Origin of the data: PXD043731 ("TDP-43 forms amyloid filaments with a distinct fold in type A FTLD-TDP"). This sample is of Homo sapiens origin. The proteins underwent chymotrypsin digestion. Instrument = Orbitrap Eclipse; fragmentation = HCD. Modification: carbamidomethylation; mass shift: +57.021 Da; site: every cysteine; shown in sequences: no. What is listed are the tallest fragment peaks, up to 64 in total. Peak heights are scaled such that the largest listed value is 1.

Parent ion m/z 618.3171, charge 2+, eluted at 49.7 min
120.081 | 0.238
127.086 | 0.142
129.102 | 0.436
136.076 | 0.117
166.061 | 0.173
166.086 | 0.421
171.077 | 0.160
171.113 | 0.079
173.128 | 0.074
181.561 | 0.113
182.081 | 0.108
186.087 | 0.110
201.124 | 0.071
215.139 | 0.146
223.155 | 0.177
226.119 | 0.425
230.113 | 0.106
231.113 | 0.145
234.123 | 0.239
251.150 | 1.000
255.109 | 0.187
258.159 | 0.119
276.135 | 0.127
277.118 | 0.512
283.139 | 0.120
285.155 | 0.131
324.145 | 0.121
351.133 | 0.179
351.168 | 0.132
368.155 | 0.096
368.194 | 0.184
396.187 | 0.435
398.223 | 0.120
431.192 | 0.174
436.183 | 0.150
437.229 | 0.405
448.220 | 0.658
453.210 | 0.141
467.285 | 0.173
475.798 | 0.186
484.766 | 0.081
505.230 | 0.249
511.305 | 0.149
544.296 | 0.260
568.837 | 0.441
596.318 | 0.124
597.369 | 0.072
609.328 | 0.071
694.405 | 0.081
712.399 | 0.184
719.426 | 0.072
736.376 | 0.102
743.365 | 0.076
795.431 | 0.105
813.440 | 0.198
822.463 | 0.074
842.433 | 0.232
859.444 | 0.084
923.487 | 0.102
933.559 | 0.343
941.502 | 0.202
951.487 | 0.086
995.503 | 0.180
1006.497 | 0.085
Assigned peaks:
166.086,y1 +F
171.113,b2 +LG
597.369,b6
712.399,b7 +D
813.440,b8 +T
941.502,b9 +Q
277.118,y2-H2O
795.431,b8-H2O
398.223,b8-H2O++
923.487,b9-H2O
120.081,Imm-F
Match: LGIKANDTQEF
How sure: 99%
Calculated monoisotopic mass: 1234.6194 Da; Backbone bonds with an ion: 6 of 10; Organism: Homo sapiens; Precursor neutral mass: 1234.620 Da; Order taken from the database: L1-G2, I3-N6